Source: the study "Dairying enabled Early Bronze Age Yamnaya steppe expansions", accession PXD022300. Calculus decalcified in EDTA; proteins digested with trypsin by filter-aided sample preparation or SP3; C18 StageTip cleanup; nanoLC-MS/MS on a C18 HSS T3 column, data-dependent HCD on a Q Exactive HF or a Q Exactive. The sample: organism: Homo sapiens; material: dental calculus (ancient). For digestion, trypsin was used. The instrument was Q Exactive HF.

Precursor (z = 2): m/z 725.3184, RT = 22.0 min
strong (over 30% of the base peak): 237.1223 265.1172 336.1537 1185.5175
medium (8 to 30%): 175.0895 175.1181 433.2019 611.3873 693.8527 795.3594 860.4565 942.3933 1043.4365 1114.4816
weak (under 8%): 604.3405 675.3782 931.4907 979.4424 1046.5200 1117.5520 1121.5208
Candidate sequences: {"TYAATM(ox)SFQREE": 0.99}
Mods: oxidation on M6 | Elemental formula: C61H92N16O23S | Theoretical neutral mass: 1448.6242 Da | Matched intensity: 75% | Order taken from the database: T1-Y2, S7-Q9, R10-E12
Assignments: {"433.2019": "y(3)", "795.3594": "y(6)", "942.3933": "y(7)", "1043.4365": "y(8)", "1114.4816": "y(9)", "1185.5175": "y(10)", "265.1172": "b(2)", "336.1537": "b(3)", "979.4424": "y(8)-CH4SO", "1121.5208": "y(10)-CH4SO", "237.1223": "a(2)"}